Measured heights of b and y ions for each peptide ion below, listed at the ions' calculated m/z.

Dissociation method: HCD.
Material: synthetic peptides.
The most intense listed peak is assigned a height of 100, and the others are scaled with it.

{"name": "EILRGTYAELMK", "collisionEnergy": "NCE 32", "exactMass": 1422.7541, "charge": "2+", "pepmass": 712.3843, "ms2": [[147.113,46,"y1"],[278.153,41,"y2"],[391.237,12,"y3"],[517.269,7,"b9²⁺"],[520.280,9,"y4"],[904.489,19,"b8"],[1033.531,100,"b9"],[1146.615,46,"b10"],[1277.656,20,"b11"]]}

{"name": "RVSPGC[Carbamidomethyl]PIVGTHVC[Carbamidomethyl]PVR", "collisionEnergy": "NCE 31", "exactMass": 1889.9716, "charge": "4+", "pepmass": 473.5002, "ms2": [[172.108,7,"b3²⁺"],[175.119,11,"y1"],[220.634,4,"b4²⁺"],[249.145,24,"b5²⁺"],[256.177,4,"b2"],[329.160,7,"b6²⁺"],[343.209,41,"b3"],[371.240,15,"y3"],[377.687,5,"b7²⁺"],[384.203,14,"y6²⁺"],[412.229,31,"y11³⁺"],[434.727,10,"y7²⁺"],[463.237,28,"y8²⁺"],[497.283,91,"b5"],[512.771,100,"y9²⁺"],[531.271,28,"y4"],[569.313,24,"y10²⁺"],[617.840,92,"y11²⁺"],[630.339,33,"y5"],[631.327,9,"b12²⁺"],[657.314,61,"b6"],[767.398,18,"y6"],[868.446,8,"y7"],[925.467,32,"y8"],[1024.536,23,"y9"],[1137.620,2,"y10"]]}

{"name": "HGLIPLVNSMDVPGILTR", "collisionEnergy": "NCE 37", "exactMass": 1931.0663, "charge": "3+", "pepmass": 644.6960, "ms2": [[175.119,16,"y1"],[195.088,11,"b2"],[259.658,11,"b5²⁺"],[308.172,22,"b3"],[328.708,13,"y6²⁺"],[365.734,4,"b7²⁺"],[389.251,7,"y3"],[421.256,57,"b4"],[466.272,5,"b9²⁺"],[518.309,5,"b5"],[559.356,17,"y5"],[631.393,38,"b6"],[656.409,100,"y6"],[730.461,21,"b7"],[755.477,24,"y7"],[844.504,5,"b8"],[870.504,26,"y8"],[1001.545,9,"y9"],[1088.577,8,"y10"],[1177.603,9,"b11"],[1202.620,6,"y11"]]}

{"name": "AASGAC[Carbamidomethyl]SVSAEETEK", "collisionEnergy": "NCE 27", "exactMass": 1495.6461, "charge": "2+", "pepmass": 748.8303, "ms2": [[143.081,14,"b2"],[147.113,6,"y1"],[230.114,10,"b3"],[287.135,19,"b4"],[358.172,30,"b5"],[377.203,11,"y3"],[506.246,13,"y4"],[518.203,13,"b6"],[570.248,17,"y10²⁺"],[605.235,9,"b7"],[634.277,7,"y12²⁺"],[635.288,15,"y5"],[677.793,49,"y13²⁺"],[704.303,10,"b8"],[706.325,20,"y6"],[793.357,100,"y7"],[892.426,37,"y8"],[979.458,70,"y9"],[1139.489,78,"y10"],[1210.526,17,"y11"],[1267.547,23,"y12"],[1354.579,11,"y13"]]}

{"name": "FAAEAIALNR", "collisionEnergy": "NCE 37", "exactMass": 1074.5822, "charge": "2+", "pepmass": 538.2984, "ms2": [[175.119,40,"y1"],[219.113,72,"b2"],[289.162,11,"y2"],[290.150,21,"b3"],[402.246,16,"y3"],[419.193,5,"b4"],[473.283,57,"y4"],[586.367,50,"y5"],[657.404,90,"y6"],[786.447,53,"y7"],[787.435,13,"b8"],[857.484,100,"y8"],[928.521,28,"y9"]]}

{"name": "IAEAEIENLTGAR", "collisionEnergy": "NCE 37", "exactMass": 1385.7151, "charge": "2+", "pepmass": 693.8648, "ms2": [[175.119,24,"y1"],[185.128,100,"b2"],[246.156,4,"y2"],[303.178,23,"y3"],[314.171,47,"b3"],[385.208,13,"b4"],[404.225,35,"y4"],[437.243,1,"y8²⁺"],[514.251,9,"b5"],[517.309,19,"y5"],[627.335,1,"b6"],[631.352,62,"y6"],[637.323,1,"y12²⁺"],[760.395,94,"y7"],[870.420,1,"b8"],[873.479,80,"y8"],[1002.521,50,"y9"],[1073.559,55,"y10"],[1202.601,32,"y11"],[1273.638,22,"y12"]]}

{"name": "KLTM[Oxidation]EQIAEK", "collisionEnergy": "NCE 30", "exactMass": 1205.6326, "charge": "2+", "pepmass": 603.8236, "ms2": [[147.113,60,"y1"],[242.186,31,"b2"],[276.155,39,"y2"],[343.234,9,"b3"],[347.193,48,"y3"],[374.189,8,"b6²⁺"],[430.731,7,"b7²⁺"],[460.277,16,"y4"],[466.250,1,"b8²⁺"],[483.234,11,"y8²⁺"],[490.269,2,"b4"],[530.771,6,"b9²⁺"],[539.776,4,"y9²⁺"],[588.335,15,"y5"],[717.378,17,"y6"],[747.371,29,"b6"],[860.455,34,"b7"],[864.413,20,"y7"],[931.492,35,"b8"],[965.461,100,"y8"],[1060.534,31,"b9"],[1078.545,49,"y9"]]}

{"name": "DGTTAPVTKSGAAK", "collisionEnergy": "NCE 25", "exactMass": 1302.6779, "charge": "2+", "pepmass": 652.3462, "ms2": [[147.113,4,"y1"],[218.150,4,"y2"],[274.103,5,"b3"],[346.208,1,"y4"],[375.151,4,"b4"],[429.756,12,"y9²⁺"],[433.241,3,"y5"],[446.188,14,"b5"],[465.274,6,"y10²⁺"],[515.798,13,"y11²⁺"],[566.322,7,"y12²⁺"],[594.833,26,"y13²⁺"],[662.383,4,"y7"],[761.452,2,"y8"],[858.504,100,"y9"],[929.541,14,"y10"],[1030.589,7,"y11"],[1086.543,2,"b12"],[1157.580,3,"b13"]]}

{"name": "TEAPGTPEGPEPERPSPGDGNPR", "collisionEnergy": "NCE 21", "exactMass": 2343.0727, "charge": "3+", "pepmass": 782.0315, "ms2": [[231.098,78,"b2"],[272.172,1,"y2"],[302.135,76,"b3"],[356.672,1,"y7²⁺"],[399.187,4,"b4"],[400.188,1,"y8²⁺"],[443.236,10,"y4"],[448.715,1,"y9²⁺"],[456.209,3,"b5"],[526.765,2,"y10²⁺"],[557.257,42,"b6"],[558.263,11,"y5"],[639.813,11,"y12²⁺"],[712.337,1,"y7"],[724.836,2,"b14²⁺"],[752.861,6,"y14²⁺"],[773.363,2,"b15²⁺"],[781.371,15,"y15²⁺"],[783.352,3,"b8"],[816.879,1,"b16²⁺"],[840.373,1,"b9"],[845.893,2,"y16²⁺"],[894.419,100,"y17²⁺"],[896.422,2,"y9"],[944.943,5,"y18²⁺"],[951.429,1,"b19²⁺"],[973.454,11,"y19²⁺"],[1021.980,80,"y20²⁺"],[1057.499,21,"y21²⁺"],[1066.469,1,"b11"]]}

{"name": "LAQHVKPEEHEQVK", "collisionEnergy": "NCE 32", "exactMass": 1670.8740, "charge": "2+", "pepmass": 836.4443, "ms2": [[450.246,83,"b4"],[549.314,100,"b5"],[649.828,27,"b11²⁺"],[677.409,21,"b6"],[680.354,26,"y11²⁺"],[713.857,58,"b12²⁺"],[763.392,38,"b13²⁺"],[995.479,100,"y8"],[1123.574,91,"y9"],[1169.606,14,"b10"],[1298.649,17,"b11"]]}

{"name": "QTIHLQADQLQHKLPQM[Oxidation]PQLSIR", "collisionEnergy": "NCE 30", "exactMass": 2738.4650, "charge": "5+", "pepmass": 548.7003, "ms2": [[175.119,13,"y1"],[288.203,4,"y2"],[357.219,30,"y6²⁺"],[361.203,1,"b6²⁺"],[375.235,31,"y3"],[430.737,2,"y7²⁺"],[454.235,1,"b8²⁺"],[480.257,5,"b4"],[488.319,53,"y4"],[543.292,10,"y9²⁺"],[584.657,7,"b15³⁺"],[593.341,14,"b5"],[616.378,12,"y5"],[650.019,9,"y16³⁺"],[673.698,2,"y17³⁺"],[708.705,2,"b18³⁺"],[713.430,100,"y6"],[716.385,2,"y18³⁺"],[732.411,7,"y12²⁺"],[754.079,2,"y19³⁺"],[796.440,2,"y13²⁺"],[860.466,5,"y7"],[907.463,2,"b8"],[1085.577,4,"y9"]]}

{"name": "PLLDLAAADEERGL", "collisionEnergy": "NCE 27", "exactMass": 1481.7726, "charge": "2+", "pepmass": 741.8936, "ms2": [[132.102,1,"y1"],[189.123,1,"y2"],[211.144,100,"b2"],[324.228,36,"b3"],[345.224,7,"y3"],[439.255,90,"b4"],[474.267,11,"y4"],[522.770,1,"y10²⁺"],[552.339,31,"b5"],[603.310,15,"y5"],[623.376,28,"b6"],[636.825,2,"y12²⁺"],[647.836,7,"b12²⁺"],[676.346,3,"b13²⁺"],[693.367,1,"y13²⁺"],[694.413,14,"b7"],[718.337,23,"y6"],[765.451,6,"b8"],[789.374,42,"y7"],[860.411,63,"y8"],[880.477,3,"b9"],[931.448,64,"y9"],[1009.520,1,"b10"],[1044.532,23,"y10"],[1138.563,1,"b11"],[1159.559,35,"y11"],[1272.643,42,"y12"],[1385.727,8,"y13"]]}